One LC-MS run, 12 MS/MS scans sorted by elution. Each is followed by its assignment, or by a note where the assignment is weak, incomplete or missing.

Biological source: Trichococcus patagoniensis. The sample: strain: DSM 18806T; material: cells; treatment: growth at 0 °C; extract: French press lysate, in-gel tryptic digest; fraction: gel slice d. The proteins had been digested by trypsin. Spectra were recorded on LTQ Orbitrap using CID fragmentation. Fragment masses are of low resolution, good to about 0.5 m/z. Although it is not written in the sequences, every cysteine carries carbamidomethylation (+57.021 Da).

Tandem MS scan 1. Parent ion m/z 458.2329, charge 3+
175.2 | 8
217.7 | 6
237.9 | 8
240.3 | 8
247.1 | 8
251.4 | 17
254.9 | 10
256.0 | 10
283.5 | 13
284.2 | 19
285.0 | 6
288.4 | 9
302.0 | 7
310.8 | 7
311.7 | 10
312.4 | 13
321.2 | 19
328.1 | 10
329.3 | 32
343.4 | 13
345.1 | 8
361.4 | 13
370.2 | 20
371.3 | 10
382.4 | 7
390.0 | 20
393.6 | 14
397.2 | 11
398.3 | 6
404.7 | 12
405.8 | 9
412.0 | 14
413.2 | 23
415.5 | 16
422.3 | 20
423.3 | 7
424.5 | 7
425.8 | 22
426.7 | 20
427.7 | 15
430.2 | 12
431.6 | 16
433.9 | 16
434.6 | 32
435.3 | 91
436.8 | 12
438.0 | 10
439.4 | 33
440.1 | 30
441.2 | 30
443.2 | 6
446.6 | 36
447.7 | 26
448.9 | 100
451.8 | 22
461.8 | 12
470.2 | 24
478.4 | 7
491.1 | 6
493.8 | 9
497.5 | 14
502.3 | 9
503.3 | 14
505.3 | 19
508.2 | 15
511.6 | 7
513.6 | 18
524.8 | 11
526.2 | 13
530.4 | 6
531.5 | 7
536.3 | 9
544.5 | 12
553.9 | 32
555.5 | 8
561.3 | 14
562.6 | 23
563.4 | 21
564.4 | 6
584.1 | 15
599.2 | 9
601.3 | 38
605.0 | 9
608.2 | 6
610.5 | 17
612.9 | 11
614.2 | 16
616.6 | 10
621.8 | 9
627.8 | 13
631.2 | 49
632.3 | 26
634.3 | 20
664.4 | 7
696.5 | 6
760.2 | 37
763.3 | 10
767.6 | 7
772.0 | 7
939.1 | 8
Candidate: GNNRPAEEAISSK (0.99)
Ions assigned:
217.7 → y4 2+
321.2 → y3
370.2 → b7 2+
382.4 → y7 2+
434.6 → b8 2+
439.4 → y12 3+
470.2 → b9 2+
505.3 → y5
544.5 → y10 2+
601.3 → y11 2+
634.3 → y6
763.3 → y7

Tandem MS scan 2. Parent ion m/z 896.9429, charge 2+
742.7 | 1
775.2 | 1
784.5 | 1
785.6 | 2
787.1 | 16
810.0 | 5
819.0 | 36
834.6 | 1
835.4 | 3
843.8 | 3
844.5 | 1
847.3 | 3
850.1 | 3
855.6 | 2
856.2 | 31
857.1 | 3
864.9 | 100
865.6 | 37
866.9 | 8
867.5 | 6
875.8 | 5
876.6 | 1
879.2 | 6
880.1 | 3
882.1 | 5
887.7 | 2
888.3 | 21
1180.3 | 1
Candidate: YHRRPGSM(ox)GAASFPSR (0.60)
Ions assigned: -

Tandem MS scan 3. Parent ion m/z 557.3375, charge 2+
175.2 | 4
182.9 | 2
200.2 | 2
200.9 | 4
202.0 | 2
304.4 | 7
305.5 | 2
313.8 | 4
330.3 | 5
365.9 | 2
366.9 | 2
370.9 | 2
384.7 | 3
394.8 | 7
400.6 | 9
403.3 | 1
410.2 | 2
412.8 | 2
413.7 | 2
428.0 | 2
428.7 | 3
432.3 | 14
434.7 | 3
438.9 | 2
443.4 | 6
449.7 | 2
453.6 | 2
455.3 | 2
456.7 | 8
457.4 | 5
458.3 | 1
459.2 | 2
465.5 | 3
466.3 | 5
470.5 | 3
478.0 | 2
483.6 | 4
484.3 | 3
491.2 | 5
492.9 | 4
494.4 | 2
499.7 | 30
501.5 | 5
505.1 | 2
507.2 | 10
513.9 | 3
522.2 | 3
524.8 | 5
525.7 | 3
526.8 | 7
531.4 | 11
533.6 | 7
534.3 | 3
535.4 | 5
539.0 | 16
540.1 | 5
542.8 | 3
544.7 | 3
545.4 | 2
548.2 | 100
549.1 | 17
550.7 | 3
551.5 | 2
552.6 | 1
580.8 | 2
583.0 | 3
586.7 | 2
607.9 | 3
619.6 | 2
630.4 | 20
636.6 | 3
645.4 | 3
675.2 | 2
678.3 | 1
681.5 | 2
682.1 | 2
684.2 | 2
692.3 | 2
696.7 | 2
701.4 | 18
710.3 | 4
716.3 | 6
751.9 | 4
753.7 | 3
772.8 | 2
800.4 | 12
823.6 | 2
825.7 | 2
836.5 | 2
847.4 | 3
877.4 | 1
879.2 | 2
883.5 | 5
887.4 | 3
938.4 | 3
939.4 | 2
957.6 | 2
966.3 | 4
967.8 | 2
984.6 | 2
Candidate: EAIVAVVKER (0.99)
Ions assigned:
175.2 → y1
400.6 → y7 2+
432.3 → y3
466.3 → b5-H2O
484.3 → b5
531.4 → y4
548.2 → precursor-H2O 2+
630.4 → y5
701.4 → y6
800.4 → y7
984.6 → y9

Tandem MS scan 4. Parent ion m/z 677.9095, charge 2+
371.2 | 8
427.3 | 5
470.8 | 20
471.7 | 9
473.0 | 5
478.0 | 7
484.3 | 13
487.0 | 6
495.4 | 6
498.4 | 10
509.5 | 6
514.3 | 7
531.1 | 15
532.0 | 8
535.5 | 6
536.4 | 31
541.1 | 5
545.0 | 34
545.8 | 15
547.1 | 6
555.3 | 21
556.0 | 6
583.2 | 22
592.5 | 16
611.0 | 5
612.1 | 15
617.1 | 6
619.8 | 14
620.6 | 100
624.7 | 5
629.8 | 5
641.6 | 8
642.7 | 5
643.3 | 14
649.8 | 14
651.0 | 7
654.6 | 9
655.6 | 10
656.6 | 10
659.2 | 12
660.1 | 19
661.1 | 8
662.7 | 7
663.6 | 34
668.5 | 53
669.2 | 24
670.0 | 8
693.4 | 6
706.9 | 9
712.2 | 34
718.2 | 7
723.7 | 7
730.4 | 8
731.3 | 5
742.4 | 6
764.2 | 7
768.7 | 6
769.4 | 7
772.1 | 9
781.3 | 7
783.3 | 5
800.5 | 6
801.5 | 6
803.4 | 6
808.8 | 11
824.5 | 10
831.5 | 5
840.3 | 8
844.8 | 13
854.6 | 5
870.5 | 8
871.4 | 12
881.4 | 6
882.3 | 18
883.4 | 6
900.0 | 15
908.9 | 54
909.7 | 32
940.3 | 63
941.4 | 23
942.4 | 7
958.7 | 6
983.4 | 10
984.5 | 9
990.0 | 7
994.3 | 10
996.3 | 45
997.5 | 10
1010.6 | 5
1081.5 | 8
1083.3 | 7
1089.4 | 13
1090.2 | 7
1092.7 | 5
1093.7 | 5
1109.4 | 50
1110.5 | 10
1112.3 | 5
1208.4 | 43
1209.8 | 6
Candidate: DRVIVEGINIVK (0.99)
Ions assigned:
473.0 → y4
555.3 → a5 or b10 2+
583.2 → b5
620.6 → y11 2+
643.3 → y6
668.5 → precursor-H2O 2+
712.2 → b6
772.1 → y7
871.4 → y8
882.3 → b8
883.4 → b8 isotope
996.3 → b9
1081.5 → a10
1109.4 → b10
1110.5 → b10 isotope

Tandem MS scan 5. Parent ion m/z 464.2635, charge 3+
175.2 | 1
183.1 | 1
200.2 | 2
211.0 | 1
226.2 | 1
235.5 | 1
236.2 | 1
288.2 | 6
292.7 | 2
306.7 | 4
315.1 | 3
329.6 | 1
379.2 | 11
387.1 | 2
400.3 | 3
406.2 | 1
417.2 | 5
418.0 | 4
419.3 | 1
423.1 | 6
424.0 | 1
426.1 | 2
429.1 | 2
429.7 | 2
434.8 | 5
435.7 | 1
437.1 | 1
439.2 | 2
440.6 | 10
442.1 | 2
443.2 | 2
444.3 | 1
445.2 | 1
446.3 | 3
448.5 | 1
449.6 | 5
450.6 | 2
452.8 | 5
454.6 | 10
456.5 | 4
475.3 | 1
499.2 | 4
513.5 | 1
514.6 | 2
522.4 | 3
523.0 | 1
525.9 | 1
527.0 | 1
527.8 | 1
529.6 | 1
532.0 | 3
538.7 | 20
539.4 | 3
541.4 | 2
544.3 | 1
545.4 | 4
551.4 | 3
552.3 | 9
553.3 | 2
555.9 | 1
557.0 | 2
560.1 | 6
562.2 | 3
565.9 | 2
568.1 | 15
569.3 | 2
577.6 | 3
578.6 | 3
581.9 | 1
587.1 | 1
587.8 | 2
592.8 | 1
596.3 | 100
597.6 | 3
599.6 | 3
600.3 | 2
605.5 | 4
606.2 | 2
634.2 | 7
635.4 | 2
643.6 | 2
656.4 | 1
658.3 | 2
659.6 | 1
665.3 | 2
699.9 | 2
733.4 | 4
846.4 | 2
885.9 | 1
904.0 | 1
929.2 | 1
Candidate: AKDFGDVLKEIR (0.99)
Ions assigned:
200.2 → b2
288.2 → y2
315.1 → b3
379.2 → y6 2+
417.2 → y3
440.6 → y11 3+
538.7 → y9 2+
545.4 → y4
552.3 → b10 2+
596.3 → y10 2+
634.2 → b6
635.4 → b6 isotope
733.4 → b7

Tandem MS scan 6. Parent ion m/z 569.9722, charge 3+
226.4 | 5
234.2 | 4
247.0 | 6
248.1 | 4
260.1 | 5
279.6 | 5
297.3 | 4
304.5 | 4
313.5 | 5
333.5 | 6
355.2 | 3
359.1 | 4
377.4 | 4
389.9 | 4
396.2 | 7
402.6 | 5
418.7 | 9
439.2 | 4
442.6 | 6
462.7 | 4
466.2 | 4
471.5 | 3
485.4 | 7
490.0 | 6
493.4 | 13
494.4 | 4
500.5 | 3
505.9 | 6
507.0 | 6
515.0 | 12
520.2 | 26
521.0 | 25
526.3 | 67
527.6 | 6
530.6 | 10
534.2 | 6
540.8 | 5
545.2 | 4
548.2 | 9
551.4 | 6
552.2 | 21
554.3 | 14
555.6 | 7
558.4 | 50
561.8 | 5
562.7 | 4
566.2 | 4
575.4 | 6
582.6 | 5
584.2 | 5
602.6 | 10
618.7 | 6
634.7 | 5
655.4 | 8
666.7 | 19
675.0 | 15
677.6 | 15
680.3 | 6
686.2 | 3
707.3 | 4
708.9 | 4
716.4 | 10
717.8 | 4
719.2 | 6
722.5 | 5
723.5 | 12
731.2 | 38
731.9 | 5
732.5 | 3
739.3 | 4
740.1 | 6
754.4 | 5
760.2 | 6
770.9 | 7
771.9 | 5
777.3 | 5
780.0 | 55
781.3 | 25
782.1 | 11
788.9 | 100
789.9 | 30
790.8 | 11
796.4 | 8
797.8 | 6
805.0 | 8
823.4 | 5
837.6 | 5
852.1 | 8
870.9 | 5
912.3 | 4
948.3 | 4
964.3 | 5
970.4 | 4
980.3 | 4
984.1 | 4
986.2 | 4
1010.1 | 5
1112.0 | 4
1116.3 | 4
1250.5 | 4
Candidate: KLLHTEDYKGYLDL (0.99)
Ions assigned:
247.0 → y2
355.2 → b3
526.3 → b13 3+
558.4 → y9 2+
675.0 → b11 2+
677.6 → y11 2+
722.5 → b6
731.2 → b12 2+
780.0 → b13-H2O 2+
788.9 → b13 2+
837.6 → b7

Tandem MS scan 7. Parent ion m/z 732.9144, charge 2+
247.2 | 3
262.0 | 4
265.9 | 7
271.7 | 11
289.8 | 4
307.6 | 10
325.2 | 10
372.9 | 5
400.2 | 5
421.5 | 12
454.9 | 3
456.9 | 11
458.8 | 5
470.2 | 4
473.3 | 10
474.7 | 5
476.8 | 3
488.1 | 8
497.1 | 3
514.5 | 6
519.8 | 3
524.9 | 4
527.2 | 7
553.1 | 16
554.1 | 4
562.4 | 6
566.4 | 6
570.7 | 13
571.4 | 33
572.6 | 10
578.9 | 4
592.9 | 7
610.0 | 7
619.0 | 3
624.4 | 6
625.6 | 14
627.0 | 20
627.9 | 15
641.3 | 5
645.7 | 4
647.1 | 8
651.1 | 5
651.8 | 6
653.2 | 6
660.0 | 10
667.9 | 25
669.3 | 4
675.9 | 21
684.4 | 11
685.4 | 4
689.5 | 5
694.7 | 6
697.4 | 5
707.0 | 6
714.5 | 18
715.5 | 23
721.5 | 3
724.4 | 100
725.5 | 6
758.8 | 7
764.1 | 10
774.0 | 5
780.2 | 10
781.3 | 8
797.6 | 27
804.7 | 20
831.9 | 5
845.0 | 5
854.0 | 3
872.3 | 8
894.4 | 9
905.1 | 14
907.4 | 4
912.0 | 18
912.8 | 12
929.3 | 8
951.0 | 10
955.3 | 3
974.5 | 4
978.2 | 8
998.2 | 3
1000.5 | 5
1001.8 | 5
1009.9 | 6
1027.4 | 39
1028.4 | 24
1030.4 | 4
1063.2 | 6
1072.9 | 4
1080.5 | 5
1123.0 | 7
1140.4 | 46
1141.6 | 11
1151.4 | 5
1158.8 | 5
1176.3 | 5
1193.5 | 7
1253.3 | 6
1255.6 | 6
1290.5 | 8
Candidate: NPLIDDIIGNKPR (0.99)
Ions assigned:
325.2 → b3
400.2 → y3
456.9 → y8 2+
497.1 → y4-NH3
553.1 → b5
570.7 → y10 2+
571.4 → y5
572.6 → y5 isotope
651.1 → b6-NH3
675.9 → y12 2+
684.4 → y6
685.4 → y6 isotope
797.6 → y7
894.4 → b8
1027.4 → y9
1028.4 → y9 isotope
1140.4 → y10
1141.6 → y10 isotope
1193.5 → b11
1290.5 → b12

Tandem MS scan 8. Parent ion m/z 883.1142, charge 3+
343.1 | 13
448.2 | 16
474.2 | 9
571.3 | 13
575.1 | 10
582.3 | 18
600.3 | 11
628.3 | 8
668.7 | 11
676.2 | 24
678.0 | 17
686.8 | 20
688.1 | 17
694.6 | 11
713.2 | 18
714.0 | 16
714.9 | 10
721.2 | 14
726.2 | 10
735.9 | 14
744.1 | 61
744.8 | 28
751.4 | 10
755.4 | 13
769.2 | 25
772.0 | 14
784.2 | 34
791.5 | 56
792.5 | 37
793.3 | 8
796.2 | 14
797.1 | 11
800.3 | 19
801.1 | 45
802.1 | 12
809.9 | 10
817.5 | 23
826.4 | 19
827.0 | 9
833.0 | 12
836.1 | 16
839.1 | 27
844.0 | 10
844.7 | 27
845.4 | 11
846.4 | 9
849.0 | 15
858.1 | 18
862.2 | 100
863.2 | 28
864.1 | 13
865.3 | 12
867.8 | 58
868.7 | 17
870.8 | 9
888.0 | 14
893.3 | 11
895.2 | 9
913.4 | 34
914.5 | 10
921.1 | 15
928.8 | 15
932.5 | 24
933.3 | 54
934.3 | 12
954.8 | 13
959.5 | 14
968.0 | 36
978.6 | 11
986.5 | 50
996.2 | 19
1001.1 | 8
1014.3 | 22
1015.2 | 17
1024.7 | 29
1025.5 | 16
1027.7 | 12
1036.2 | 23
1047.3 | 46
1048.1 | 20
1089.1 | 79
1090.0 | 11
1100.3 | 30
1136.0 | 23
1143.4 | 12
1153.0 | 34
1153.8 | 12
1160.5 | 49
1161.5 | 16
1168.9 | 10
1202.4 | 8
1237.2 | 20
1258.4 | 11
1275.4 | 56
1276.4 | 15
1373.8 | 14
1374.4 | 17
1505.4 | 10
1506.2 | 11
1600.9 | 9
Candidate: DQVKEIAETKMVDLNAADVEAAMR (0.99)
Ions assigned:
343.1 → b3
448.2 → y4
600.3 → b5
676.2 → y6
686.8 → b12 2+
713.2 → b6
744.1 → b13 2+
784.2 → b7
791.5 → y7
792.5 → y7 isotope
801.1 → b14 2+
817.5 → y15 2+
862.2 → y8
863.2 → y8 isotope
867.8 → y16 2+
893.3 → b16 2+
913.4 → b8
914.5 → b8 isotope
928.8 → b17 2+
932.5 → y17 2+
933.3 → y9
934.3 → y9 isotope
968.0 → y18 2+
986.5 → b18 2+
1014.3 → b9
1015.2 → b9 isotope
1024.7 → y19 2+
1036.2 → b19 2+
1047.3 → y10
1048.1 → y10 isotope
1089.1 → y20 2+
1100.3 → b20 2+
1136.0 → b21 2+
1143.4 → y11-NH3
1153.0 → y21 2+
1160.5 → y11
1161.5 → y11 isotope
1202.4 → y22 2+
1237.2 → b23 2+
1275.4 → y12
1276.4 → y12 isotope
1374.4 → y13
1505.4 → y14
1600.9 → b14

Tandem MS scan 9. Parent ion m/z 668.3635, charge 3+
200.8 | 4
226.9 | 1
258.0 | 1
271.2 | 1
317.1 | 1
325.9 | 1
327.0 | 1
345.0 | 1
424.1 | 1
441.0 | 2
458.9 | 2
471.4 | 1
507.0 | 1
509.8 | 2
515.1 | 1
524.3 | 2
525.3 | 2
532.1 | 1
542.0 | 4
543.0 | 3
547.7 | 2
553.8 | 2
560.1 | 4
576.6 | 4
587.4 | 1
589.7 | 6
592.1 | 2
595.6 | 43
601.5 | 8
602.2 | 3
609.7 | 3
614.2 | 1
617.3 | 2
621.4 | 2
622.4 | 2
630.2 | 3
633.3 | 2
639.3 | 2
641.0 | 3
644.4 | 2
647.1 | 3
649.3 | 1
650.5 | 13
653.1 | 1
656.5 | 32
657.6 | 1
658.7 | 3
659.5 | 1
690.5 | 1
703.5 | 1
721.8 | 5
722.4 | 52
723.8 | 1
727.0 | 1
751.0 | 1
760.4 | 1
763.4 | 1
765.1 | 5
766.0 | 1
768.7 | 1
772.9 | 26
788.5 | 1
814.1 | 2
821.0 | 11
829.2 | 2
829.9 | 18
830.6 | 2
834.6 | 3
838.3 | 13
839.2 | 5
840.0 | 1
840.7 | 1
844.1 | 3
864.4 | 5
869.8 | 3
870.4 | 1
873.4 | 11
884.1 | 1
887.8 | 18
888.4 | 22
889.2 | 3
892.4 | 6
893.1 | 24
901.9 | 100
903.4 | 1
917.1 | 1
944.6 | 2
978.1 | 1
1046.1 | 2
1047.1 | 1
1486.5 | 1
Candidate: SLGSNTPINM(ox)VRATIDGLK (0.99)
Ions assigned:
542.0 → b6-H2O
595.6 → y17-H2O 3+
601.5 → y17 3+
722.4 → y13 2+
772.9 → y14 2+
821.0 → y15-H2O 2+
829.9 → y15 2+
844.1 → b16 2+
873.4 → y8 or y16 2+
893.1 → y17-H2O 2+
901.9 → y17 2+

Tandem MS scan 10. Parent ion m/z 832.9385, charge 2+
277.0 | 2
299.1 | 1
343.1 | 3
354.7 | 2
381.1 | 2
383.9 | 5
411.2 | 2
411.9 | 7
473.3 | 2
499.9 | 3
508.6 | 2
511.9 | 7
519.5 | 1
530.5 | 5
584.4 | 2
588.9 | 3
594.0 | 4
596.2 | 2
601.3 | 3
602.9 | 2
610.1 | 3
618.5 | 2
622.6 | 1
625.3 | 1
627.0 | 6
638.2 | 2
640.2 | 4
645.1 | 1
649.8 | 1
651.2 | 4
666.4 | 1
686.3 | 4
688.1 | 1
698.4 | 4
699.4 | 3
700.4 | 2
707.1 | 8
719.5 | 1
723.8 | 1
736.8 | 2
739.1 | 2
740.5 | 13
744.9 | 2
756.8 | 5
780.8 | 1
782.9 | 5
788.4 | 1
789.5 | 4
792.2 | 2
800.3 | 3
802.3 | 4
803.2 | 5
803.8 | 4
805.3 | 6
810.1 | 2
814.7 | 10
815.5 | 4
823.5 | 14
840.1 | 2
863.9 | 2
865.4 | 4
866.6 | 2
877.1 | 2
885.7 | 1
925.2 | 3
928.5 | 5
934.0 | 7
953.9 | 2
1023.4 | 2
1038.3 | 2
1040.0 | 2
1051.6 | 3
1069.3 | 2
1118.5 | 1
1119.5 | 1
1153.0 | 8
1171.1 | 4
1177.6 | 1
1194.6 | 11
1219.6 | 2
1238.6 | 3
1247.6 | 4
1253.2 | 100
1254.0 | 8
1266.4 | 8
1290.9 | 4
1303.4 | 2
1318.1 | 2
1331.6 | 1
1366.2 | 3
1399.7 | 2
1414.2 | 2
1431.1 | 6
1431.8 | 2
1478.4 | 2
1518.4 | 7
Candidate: ALNLPSDESLIMFSK (0.99)
Ions assigned:
383.9 → a4
411.9 → b4
511.9 → y4
596.2 → b6
627.0 → y11 2+
740.5 → y13 2+
823.5 → precursor-H2O 2+
1253.2 → y11
1254.0 → y11 isotope
1266.4 → b12-H2O
1518.4 → b14

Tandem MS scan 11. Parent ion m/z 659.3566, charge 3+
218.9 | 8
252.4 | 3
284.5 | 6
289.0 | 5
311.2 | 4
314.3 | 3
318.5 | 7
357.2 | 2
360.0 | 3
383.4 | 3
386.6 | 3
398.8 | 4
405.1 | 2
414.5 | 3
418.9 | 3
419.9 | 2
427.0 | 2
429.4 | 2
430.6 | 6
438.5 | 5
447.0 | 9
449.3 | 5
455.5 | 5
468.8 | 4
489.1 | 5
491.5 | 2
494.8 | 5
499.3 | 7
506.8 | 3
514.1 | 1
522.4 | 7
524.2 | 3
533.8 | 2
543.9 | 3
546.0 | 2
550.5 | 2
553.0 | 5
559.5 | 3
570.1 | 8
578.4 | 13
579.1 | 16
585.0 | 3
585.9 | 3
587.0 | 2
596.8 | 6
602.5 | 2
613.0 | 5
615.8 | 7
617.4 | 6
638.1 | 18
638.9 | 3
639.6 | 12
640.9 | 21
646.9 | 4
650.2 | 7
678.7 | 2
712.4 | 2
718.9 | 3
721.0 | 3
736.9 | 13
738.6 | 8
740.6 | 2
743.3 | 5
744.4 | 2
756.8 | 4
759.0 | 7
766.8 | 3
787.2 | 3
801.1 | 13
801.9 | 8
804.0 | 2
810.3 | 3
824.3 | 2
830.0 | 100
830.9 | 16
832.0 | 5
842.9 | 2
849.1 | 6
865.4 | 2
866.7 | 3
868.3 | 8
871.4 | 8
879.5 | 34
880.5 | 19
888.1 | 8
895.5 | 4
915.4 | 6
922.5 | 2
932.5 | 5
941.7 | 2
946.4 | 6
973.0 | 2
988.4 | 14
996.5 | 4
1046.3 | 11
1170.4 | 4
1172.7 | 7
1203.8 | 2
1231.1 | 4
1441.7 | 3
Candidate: M(ox)AVGEELTDIETRLLAAK (0.98)
Ions assigned:
615.8 → y11 2+
736.9 → y13 2+
830.0 → y15 2+
879.5 → y16 2+

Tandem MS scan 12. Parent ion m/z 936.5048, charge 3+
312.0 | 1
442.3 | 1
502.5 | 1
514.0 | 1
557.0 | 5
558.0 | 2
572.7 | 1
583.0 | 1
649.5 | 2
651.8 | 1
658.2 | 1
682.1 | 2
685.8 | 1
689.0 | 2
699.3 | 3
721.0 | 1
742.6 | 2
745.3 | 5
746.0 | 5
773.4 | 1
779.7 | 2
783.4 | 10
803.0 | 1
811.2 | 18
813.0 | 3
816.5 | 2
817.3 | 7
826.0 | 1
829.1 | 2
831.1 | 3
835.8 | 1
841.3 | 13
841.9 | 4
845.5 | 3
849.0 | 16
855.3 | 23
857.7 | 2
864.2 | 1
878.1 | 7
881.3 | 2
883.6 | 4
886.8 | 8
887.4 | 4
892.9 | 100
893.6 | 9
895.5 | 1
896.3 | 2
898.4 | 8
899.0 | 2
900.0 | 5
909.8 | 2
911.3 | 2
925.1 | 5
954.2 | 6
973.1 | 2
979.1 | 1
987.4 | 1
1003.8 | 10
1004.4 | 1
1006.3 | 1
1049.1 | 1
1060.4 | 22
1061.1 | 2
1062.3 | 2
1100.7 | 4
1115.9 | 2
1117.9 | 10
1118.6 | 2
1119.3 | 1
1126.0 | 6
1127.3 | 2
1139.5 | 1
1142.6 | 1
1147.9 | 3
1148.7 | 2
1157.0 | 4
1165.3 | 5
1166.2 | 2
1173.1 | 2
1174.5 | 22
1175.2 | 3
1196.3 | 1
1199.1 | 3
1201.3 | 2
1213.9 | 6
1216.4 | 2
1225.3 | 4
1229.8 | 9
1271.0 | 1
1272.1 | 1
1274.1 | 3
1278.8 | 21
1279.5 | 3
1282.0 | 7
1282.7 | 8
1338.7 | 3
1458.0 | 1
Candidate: LHVYGEAVHPHEAQLPEVLDITNLI (0.99)
Ions assigned:
699.3 → b6
783.4 → y7-H2O or b21 3+
811.2 → b22-H2O 3+
841.3 → b15 2+ or a8
855.3 → b23 3+
883.6 → y8-NH3
1003.8 → b18 2+
1060.4 → b19 2+
1117.9 → b20 2+
1174.5 → b21 2+
1225.3 → b22 2+
1229.8 → y22 2+